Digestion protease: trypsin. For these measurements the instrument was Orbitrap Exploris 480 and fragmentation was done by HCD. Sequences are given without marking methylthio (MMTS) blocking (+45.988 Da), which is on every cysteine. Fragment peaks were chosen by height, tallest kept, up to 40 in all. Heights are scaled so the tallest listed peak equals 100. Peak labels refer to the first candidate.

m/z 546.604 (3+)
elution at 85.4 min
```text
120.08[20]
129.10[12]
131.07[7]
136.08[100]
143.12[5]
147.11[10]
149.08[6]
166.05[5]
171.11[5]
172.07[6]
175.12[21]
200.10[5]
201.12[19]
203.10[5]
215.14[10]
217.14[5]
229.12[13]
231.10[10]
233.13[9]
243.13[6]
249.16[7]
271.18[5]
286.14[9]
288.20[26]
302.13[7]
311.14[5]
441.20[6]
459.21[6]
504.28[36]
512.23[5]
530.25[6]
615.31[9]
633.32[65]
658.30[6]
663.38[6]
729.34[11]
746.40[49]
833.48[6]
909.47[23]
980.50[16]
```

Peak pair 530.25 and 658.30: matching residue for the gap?
The peaks are 128.05 apart, matching glutamine (Q) with residue mass 128.06.

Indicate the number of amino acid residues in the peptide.
Peptide length = 14 residues.

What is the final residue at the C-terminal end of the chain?
Residue: arginine (R).

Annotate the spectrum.
175.12	y1
288.20	y2
504.28	y4
633.32	y5
746.40	y6
909.47	y7
980.50	y8
229.12	b2
459.21	b4
530.25	b5
658.30	b6
729.34	b7
271.18	y2-NH3
615.31	y5-H2O
441.20	b4-H2O
512.23	b5-H2O
201.12	a2
200.10	internal AQ
203.10	internal ET-CO
215.14	internal LE-CO
231.10	internal ET
243.13	internal LE
302.13	internal TEA
136.08	Y immonium

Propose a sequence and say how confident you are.
- VETEAQAYLESEIR | 0.99

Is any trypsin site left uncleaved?
No missed sites.

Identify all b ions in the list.
b2, b4, b5, b6 and b7.

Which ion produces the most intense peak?
Identity of m/z 136.08: Y immonium - the immonium ion of tyrosine.

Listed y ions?
y1, y2, y4, y5, y6, y7 and y8.